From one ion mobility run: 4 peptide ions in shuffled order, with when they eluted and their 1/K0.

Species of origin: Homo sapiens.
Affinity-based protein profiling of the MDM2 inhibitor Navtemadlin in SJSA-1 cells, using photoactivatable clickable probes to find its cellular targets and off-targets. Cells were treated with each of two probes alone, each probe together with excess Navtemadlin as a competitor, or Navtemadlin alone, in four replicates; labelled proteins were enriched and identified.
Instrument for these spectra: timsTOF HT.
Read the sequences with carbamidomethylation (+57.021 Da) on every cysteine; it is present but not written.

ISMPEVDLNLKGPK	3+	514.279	14.2	0.904
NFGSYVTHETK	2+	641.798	6.8	1.001
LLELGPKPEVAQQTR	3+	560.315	9.4	0.877
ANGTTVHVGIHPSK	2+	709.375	4.9	1.033